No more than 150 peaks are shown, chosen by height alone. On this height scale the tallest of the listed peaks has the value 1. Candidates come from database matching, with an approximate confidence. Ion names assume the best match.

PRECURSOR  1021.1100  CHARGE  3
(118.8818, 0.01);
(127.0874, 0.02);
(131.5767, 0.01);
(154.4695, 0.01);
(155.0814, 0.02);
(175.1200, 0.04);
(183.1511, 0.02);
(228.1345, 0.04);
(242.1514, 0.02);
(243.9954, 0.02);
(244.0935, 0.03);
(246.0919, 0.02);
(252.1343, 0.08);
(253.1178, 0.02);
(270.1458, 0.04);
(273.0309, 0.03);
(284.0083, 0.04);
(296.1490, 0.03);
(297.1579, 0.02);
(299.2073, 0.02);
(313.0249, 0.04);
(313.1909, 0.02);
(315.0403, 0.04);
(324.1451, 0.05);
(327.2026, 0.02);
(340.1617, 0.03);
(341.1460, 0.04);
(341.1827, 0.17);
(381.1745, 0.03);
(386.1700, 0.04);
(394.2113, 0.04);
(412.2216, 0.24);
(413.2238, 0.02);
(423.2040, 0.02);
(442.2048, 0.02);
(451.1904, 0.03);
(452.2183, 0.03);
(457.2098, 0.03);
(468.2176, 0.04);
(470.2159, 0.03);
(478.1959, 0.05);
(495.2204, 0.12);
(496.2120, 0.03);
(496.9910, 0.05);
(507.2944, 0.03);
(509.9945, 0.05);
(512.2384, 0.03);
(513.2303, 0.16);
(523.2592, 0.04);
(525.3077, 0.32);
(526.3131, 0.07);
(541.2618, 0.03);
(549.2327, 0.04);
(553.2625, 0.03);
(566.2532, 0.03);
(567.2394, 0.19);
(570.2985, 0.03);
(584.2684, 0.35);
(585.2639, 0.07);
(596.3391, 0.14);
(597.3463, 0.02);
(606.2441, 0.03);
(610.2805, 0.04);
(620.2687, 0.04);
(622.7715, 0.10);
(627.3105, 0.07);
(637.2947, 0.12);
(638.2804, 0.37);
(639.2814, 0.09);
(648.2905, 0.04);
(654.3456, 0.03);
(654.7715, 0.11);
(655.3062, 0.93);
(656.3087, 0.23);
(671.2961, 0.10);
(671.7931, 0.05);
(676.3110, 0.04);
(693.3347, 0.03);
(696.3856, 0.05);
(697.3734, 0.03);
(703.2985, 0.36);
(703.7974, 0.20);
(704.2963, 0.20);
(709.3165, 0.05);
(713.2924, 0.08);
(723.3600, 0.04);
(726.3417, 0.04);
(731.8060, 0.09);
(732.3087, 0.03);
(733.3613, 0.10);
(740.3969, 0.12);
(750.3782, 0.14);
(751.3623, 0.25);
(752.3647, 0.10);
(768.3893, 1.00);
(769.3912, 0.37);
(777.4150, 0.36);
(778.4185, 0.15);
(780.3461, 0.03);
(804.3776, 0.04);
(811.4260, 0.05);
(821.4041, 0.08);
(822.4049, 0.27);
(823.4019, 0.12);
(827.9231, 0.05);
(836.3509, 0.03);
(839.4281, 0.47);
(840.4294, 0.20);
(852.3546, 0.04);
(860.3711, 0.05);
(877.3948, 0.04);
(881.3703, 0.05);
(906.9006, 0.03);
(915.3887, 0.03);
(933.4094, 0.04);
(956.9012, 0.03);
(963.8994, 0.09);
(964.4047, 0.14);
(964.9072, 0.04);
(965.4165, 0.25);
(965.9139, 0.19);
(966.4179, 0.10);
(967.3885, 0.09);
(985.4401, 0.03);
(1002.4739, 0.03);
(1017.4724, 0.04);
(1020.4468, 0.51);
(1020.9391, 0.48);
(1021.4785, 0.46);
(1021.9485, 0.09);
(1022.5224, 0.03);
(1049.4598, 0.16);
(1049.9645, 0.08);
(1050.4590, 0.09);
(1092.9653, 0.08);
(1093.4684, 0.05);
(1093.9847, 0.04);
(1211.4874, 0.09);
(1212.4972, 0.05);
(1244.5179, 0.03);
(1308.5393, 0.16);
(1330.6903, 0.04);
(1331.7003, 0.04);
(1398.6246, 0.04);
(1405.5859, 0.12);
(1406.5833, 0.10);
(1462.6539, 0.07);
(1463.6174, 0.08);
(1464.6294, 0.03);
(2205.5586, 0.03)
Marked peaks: y1 +R = 175.12, y5 = 648.29, y7 +GM = 836.35, y8 +M = 967.39, y10 +PM[Oxidation] = 1211.49, y10^2 = 606.24, y11 +P = 1308.54, y11^2 = 654.77, y12 +P = 1405.59, y12^2 = 703.30, y13^2 +G = 731.81, y16^2 +GNQ = 881.37, y18^2 +PA = 965.42, y20^2 +PA = 1049.46, y21^2 +S = 1092.97, b3 +GAI = 242.15, b9 = 877.39, y11-CH4SO^2 = 622.77, y12-CH4SO^2 = 671.30, y18-NH3^2 = 956.90, b8-NH3 = 713.29, b9-NH3 = 860.37, y12-CH4SO^2 isotope = 671.79, y12^2 isotope = 703.80, y12^2 2nd isotope = 704.30, y13^2 isotope = 732.31, y18^2 isotope = 965.91, y18^2 2nd isotope = 966.42, y20^2 isotope = 1049.96, y20^2 2nd isotope = 1050.46, y21^2 isotope = 1093.47, y10 isotope = 1212.50, y12 isotope = 1406.58
What it could be:
- GAINMGDAFSPAPAGNQGPPPM[Oxidation]MGMNMNNR (80%)
Observed mass: 3060.308 Da

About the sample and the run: The sample derives from Homo sapiens. The proteins underwent trypsin digestion. MS/MS fragmentation: HCD.